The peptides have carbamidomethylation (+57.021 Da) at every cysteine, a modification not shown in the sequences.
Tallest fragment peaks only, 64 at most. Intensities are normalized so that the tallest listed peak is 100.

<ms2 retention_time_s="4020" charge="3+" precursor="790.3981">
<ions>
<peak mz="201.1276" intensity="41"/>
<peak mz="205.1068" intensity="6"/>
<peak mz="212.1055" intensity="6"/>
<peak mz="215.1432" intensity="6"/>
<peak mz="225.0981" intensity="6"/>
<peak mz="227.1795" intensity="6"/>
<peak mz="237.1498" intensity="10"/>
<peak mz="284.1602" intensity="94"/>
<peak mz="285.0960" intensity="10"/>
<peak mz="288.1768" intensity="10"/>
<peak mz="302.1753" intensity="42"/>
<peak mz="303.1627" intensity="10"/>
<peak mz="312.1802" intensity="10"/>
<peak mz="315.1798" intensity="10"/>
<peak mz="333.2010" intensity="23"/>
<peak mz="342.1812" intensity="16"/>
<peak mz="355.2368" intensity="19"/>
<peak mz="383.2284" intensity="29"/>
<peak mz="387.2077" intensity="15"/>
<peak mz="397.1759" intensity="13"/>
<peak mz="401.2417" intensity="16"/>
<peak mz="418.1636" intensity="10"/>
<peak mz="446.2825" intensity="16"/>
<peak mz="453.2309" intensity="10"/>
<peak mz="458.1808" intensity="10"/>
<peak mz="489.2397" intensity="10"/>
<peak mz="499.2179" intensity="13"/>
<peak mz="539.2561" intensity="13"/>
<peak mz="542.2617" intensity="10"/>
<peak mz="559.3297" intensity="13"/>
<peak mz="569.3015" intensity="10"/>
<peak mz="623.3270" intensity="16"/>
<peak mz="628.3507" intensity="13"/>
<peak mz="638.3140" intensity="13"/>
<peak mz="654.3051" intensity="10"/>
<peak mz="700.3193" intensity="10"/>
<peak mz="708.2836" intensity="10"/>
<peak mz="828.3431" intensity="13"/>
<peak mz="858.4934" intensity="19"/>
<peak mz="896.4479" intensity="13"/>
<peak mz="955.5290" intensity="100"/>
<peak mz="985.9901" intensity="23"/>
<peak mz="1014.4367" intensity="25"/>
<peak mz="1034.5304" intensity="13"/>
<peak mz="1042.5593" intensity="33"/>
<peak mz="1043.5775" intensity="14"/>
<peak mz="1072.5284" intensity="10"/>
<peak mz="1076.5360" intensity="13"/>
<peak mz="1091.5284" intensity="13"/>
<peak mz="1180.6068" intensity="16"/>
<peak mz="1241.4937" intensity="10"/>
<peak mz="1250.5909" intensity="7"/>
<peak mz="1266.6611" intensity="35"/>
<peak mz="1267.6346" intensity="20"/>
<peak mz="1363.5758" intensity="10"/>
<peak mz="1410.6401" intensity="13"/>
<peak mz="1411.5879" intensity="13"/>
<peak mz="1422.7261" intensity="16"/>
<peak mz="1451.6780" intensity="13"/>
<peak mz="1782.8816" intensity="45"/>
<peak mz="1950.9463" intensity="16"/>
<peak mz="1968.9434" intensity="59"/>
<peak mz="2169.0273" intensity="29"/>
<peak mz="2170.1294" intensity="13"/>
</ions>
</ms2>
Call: TVTVWSSDAGVSHSPPSDLLWK
ID confidence: 90%
Mods: none; Molecular formula: C107H161N27O34; Calculated mass: 2368.1699 Da; Error: +1.1 ppm; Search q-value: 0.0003; Precursor neutral mass: 2368.172 Da; Residues whose order the peaks leave open: T1-V2, S6-A9, G10-V11, S12-H13, P16-L19, L20-K22
Peak labels: 955.5290: y8, 284.1602: b3-H2O, 1968.9434: y18, 1782.8816: y17, 302.1753: b3, 201.1276: b2, 1266.6611: y11, 1042.5593: y9, 383.2284: b4-H2O, 2169.0273: y20, 858.4934: y7, 401.2417: b4, 446.2825: y3, 1422.7261: y13, 1950.9463: y18-H2O, 387.2077: internal-TVW, 397.1759: internal-PPSD, 1034.5304: y19 2+, 1076.5360: y20-NH3 2+, 569.3015: b5-H2O, 225.0981: internal-SH

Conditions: The sample material stems from Oncorhynchus mykiss. Rainbow trout were bath-exposed to Yersinia ruckeri biotype 1 (CSF007-82) or biotype 2 (A7959-11), or mock-exposed to sterile broth, and the posterior intestinal mucosa was sampled to profile proteome changes. Pools of three fish form three biological replicates per group; these runs are the information-dependent acquisition runs at 3 days post exposure. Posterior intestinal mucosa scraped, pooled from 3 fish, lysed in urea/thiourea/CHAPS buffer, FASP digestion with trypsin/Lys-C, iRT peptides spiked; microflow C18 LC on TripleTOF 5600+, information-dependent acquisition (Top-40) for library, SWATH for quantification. Experimental condition: material: posterior intestinal mucosa; treatment: mock exposure (sterile tryptic soya broth); time: 3 days post exposure; extract: FASP tryptic digest. Digestion: trypsin. MS used: TripleTOF 5600.